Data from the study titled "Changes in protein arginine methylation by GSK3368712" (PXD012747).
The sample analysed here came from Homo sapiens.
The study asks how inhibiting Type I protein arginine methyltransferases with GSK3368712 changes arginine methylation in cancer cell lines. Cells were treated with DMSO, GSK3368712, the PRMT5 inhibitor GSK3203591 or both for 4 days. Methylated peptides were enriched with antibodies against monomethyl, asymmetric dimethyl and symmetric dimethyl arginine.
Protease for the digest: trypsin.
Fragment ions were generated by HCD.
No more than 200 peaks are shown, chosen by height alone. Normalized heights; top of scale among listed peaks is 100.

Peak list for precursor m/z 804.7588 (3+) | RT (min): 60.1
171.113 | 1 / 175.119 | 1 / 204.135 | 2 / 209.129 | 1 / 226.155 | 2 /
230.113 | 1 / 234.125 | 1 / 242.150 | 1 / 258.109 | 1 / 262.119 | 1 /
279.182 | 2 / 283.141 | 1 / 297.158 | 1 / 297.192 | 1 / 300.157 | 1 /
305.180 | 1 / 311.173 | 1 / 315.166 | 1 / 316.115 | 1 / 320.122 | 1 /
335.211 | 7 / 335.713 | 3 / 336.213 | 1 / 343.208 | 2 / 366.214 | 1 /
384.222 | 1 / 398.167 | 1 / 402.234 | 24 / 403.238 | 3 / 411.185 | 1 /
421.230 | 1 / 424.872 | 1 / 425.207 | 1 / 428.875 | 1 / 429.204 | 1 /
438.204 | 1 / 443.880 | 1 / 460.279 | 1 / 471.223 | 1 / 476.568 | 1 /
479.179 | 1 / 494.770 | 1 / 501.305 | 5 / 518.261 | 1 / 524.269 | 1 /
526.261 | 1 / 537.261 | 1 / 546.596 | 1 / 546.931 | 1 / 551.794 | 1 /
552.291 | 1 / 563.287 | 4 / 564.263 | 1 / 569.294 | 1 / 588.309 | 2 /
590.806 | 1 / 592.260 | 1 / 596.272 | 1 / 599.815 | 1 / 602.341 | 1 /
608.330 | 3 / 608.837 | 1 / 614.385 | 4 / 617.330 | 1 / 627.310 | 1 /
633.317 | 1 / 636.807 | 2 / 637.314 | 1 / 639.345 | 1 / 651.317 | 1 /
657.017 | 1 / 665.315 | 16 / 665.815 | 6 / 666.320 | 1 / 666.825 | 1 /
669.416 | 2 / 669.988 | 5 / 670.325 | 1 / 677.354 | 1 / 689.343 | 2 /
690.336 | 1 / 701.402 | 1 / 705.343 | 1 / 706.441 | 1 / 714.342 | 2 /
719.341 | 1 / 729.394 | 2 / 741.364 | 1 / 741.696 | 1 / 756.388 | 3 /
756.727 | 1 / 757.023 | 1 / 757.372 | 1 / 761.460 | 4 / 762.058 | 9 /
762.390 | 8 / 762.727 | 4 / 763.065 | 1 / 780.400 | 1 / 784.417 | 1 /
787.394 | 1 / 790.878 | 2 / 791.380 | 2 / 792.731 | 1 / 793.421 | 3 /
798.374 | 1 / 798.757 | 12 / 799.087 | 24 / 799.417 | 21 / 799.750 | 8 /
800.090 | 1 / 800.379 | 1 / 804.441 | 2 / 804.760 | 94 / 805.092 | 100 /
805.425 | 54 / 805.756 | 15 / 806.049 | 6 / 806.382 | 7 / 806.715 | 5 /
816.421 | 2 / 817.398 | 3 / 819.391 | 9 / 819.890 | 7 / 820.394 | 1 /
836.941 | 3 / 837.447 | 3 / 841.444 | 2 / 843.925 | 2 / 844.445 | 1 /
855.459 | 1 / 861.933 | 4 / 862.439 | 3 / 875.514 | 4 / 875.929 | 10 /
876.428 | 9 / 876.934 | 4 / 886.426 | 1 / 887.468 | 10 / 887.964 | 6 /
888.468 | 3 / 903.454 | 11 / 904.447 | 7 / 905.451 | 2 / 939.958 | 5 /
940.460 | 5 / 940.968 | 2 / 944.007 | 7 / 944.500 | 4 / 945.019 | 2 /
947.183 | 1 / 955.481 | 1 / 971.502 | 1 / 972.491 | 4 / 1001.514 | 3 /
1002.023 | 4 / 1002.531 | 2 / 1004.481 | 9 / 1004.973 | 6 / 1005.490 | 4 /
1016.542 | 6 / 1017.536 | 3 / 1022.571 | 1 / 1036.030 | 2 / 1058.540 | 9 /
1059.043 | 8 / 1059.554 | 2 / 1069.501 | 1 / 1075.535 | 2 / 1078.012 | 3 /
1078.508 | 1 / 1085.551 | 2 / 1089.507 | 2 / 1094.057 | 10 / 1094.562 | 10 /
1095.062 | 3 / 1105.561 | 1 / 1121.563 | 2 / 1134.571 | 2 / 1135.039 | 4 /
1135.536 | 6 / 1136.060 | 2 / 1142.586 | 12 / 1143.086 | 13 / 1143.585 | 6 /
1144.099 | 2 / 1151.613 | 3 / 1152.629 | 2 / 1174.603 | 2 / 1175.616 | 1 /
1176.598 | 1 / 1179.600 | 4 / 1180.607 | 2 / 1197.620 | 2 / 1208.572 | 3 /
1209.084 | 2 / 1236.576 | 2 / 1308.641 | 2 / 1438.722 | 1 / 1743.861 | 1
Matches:
#1 KPANDITSQLEINFGDLGRPGR(me) | moderate, 70%
#2 KPANDITSQLEINFGDLGR(me)PGR | very weak, 30%
The site of the modification is ambiguous.
Protein match: SERPINE1 mRNA-binding protein 1 (SERBP1, Q8NC51) | Location: 346-367 | Protein's organism: Homo sapiens | Observed mass: 2411.255 Da
Fragment ions (best match): p+++ 13C 805.092, p+++ 804.760, p+++ 13C2 805.425, p-NH3+++ 799.087, p-NH3+++ 13C 799.417, p+++ 13C3 805.756, y21++ 13C 1143.086, y21++ 1142.586, p-H2O+++ 798.757, y20++ 13C 1094.562, y20++ 1094.057, y16++ 887.468, y21+++ 762.058, y19++ 1058.540, y21+++ 13C 762.390, p-NH3+++ 13C2 799.750, y19++ 13C 1059.043, y17++ 944.007, y6++ 335.211, y16++ 13C 887.964, y21++ 13C2 1143.585, b11-H2O 1179.600, y18++ 13C 1002.023, y21+++ 13C2 762.727, y15++ 836.941, y20++ 13C2 1095.062, y16++ 13C2 888.468, y6++ 13C 335.713, y11++ 608.330, y14++ 793.421, y15++ 13C 837.447, y18++ 1001.514, b2 226.155, b11 1197.620, y19++ 13C2 1059.554, y10-NH3 1085.551, y13++ 729.394, y18++ 13C2 1002.531, b3-H2O 279.182, b20-NH3++ 1075.535, b11-H2O 13C 1180.607, y3 343.208, y6 669.416, b5 526.261, y21+++ 13C3 763.065, int(PAND) 398.167, y9-NH3 971.502, b16 1743.861, p-NH3+++ 13C3 800.090, b9 955.481, b3 297.192, y8++ 421.230, b6 639.345, y14-H2O++ 784.417, y10++ 13C 552.291, y10++ 551.794, y11-NH3++ 599.815, int(PAN) 283.141, y9++ 494.770, y6++ 13C2 336.213, b2-NH3 209.129, b6-H2O++ 311.173, int(FGD) 320.122